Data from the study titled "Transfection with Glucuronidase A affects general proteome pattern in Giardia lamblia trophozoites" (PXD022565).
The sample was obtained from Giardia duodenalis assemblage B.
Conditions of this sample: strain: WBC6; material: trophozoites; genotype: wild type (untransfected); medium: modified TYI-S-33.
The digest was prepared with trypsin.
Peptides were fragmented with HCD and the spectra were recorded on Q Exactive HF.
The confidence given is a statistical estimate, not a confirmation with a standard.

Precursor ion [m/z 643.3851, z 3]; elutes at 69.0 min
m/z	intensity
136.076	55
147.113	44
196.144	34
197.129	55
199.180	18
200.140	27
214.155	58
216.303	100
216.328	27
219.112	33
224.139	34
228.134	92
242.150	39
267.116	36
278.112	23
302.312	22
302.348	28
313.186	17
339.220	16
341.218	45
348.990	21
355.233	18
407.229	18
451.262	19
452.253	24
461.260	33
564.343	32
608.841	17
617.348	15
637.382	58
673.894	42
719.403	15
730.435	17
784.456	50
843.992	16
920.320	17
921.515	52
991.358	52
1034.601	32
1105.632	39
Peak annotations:
  147.113 y1 +K
  637.382 y5
  784.456 y6 +F
  921.515 y7 +H
  461.260 y7++
  1034.601 y8 +I
  1105.632 y9 +A
  617.348 y10++ +Q
  673.894 y11++ +L
  730.435 y12++ +I
  843.992 y14++ +LN
  242.150 b2 +QL
  355.233 b3 +L
  608.841 y10-NH3++
  224.139 b2-H2O
  451.262 b4-H2O
  452.253 b4-NH3
  564.343 b5-H2O
  719.403 b12-NH3++
  214.155 a2
  200.140 internal-LN-CO
  228.134 internal-LN
  313.186 internal-LQA
  341.218 internal-LLN
  136.076 Imm-Y
Hits:
  QLLNILQAIHFYLTLK, 99%
Modifications: none; Chemical formula: C93H150N22O22; Monoisotopic mass: 1927.1295 Da; Precursor mass error: +2.1 ppm; Bond coverage: 11 of 15; Species: Giardia duodenalis